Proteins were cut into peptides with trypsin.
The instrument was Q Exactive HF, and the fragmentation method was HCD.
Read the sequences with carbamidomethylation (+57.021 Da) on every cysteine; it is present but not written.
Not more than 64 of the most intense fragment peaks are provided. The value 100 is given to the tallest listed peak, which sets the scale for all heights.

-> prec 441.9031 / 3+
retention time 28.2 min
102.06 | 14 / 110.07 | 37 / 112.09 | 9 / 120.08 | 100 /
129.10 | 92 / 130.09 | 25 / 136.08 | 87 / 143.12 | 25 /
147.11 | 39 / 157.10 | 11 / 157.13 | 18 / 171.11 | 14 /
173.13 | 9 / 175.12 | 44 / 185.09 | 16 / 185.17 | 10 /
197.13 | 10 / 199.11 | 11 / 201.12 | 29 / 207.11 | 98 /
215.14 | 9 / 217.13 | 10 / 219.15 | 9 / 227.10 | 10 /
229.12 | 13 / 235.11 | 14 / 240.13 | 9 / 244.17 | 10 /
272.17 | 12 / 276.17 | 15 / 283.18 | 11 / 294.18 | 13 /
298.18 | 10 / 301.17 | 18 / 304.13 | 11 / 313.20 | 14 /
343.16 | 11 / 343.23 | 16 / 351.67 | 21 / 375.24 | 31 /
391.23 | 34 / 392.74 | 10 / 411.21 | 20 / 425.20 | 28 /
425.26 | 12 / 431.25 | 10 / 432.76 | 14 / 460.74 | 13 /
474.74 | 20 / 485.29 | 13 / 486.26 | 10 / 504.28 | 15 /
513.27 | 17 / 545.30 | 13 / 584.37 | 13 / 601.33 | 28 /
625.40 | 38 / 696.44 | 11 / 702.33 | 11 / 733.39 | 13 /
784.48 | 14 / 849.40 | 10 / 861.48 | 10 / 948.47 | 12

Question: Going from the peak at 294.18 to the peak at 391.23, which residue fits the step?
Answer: The spacing of 97.05 matches proline (P), whose residue mass is 97.05.

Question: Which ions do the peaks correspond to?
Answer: 120.08 is imm(F) | 207.11 is a2 | 129.10 is y1-H2O | 147.11 is y1 | 391.23 is y3 | 601.33 is y5-H2O | 130.09 is y1-NH3 | 301.17 is y5-H2O²⁺ | 504.28 is internal FVEK | 235.11 is b2 | 102.06 is imm(E) | 545.30 is y9²⁺ | 733.39 is y6 | 294.18 is y2 | 343.16 is internal NDL | 861.48 is y7 | 431.25 is y7²⁺

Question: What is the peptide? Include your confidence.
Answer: SFVEKNDLPFK [0.99]